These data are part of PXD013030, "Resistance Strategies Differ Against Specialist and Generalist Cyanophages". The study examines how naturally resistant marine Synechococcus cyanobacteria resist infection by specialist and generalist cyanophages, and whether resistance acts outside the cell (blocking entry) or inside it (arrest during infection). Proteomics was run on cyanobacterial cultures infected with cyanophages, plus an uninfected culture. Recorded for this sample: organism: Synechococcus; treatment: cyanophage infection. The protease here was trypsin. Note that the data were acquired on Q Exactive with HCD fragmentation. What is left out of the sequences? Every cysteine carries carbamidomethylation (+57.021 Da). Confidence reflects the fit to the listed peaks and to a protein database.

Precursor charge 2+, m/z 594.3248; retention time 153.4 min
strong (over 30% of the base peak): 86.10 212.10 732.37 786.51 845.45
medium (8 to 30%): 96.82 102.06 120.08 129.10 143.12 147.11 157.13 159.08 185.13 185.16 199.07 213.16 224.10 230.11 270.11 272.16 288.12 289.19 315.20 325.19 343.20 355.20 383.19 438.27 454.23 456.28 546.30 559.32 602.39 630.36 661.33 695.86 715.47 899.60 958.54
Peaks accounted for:
y1 +K 147.11
y3 +AA 289.19
y5 +WA 546.30
y6 +D 661.33
y7 +A 732.37
y8 +L 845.45
y9 +L 958.54
b2 +AS 159.08
b3 +A 230.11
b4 +L 343.20
b5 +L 456.28
y1-H2O 129.10
y3-NH3 272.16
b3-H2O 212.10
b4-H2O 325.19
b5-H2O 438.27
a4 315.20
internal-AL-CO 157.13
internal-AL 185.13
imm(L/I) 86.10
Peptide call: ASALLADWAAAK (99%)
Modified residues: none
Theoretical neutral mass: 1186.6346 Da
Mass error: +0.4 ppm
Share of listed intensity explained: 60%
Backbone bonds with an ion: 8 of 11
Precursor neutral mass: 1186.635 Da
Order not fixed by the main ion series: A1-S2, W8-A9